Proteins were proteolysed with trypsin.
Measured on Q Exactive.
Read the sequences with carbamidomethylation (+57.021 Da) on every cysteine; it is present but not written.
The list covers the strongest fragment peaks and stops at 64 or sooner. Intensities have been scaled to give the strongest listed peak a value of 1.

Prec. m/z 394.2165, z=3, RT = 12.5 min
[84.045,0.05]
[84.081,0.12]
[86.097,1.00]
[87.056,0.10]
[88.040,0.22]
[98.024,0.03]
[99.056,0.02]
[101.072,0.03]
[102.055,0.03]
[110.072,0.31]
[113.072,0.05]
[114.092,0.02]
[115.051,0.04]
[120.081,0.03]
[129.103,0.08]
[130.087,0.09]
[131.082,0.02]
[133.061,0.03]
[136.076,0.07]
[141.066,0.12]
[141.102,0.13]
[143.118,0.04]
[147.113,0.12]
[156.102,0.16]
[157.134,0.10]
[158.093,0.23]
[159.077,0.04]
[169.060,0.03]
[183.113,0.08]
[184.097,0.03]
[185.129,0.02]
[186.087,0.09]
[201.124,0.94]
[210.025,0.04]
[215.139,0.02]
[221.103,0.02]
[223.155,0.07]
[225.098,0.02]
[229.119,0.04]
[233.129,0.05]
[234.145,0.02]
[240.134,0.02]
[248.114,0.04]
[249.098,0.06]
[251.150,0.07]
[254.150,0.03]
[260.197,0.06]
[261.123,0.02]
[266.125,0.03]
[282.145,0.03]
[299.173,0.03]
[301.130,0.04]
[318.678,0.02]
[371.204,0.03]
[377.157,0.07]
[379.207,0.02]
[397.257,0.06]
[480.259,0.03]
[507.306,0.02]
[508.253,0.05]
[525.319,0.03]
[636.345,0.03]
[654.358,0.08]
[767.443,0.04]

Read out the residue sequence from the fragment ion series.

For precursor m/z 394.2165 and charge 3+: neutral mass 1179.628 Da.

We read the y series from the C-terminus, starting from water plus a proton (19.018):
y1 147.113: +128.095 = K
y2 260.197: +113.084 = L/I
y3 397.257: +137.060 = H
y4 525.319: +128.062 = Q
y5 654.358: +129.039 = E
y6 767.443: +113.085 = L/I
Spacing between the final y ion and MH+: 413.19 = a gap of unknown composition

The steps fix [413.19]LEQHLK, where a mass stands for residues that they leave open. L = Leu or Ile.

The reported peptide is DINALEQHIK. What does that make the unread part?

Gap 413.19 -> DINA (413.191)
Whole peptide: calculated 1179.625 Da, measured 1179.628.

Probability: 99%
Peak labels: y1 +K at 147.113, y2 +I at 260.197, y3 +H at 397.257, y4 +Q at 525.319, y5 +E at 654.358, y6 +L at 767.443, b2 +DI at 229.119, y1-H2O at 129.103, y1-NH3 at 130.087, y4-H2O at 507.306, y5-H2O at 636.345, y5-H2O++ at 318.678, a1 at 88.040, a2 at 201.124, internal-AL-CO at 157.134, internal-NA-CO at 158.093, internal-AL at 185.129, internal-NA at 186.087, internal-HI-CO at 223.155, internal-HI at 251.150, internal-QH at 266.125, internal-INA at 299.173, internal-QHI at 379.207, internal-LEQH at 508.253, imm. E-H2O at 84.045, imm. K-NH3 at 84.081, imm. L/I at 86.097, imm. N at 87.056, imm. Q at 101.072, imm. E at 102.055, imm. H at 110.072